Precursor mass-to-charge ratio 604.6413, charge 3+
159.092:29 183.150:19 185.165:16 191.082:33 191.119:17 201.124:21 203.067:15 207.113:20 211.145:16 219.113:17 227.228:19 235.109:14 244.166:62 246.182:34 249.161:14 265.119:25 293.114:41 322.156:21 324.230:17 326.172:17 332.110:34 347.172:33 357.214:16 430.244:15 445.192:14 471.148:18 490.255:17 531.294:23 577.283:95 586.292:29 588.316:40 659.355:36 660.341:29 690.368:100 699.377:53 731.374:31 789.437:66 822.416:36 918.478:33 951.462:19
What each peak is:
- y2, 246.182
- y4, 490.255
- y5, 577.283
- y6, 690.368
- y7, 789.437
- y8, 918.478
- b2, 219.113
- b3, 347.172
- b5, 531.294
- b6, 660.341
- b7, 731.374
- y3-H2O, 357.214
- a2, 191.119
- LS internal, 201.124
- SD internal, 203.067
- AY-CO internal, 207.113
- AY internal, 235.109
- YE-CO internal, 265.119
- YE internal, 293.114
- SDE internal, 332.110
- LSDE internal, 445.192
ID: FAQLAEAYEVLSDEVK, confident
Mods: none
Chemical formula: C82H126N18O28
Calculated monoisotopic mass: 1810.8989 Da
Intensity explained: 58%
Cleavages seen: 11 of 15
From protein: DnaJ homolog subfamily A member 3, mitochondrial (dnaja3a, Q7ZUW0)
Species: Danio rerio

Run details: The origin of the sample is Danio rerio. Protease used: trypsin. Ions fragmented via HCD.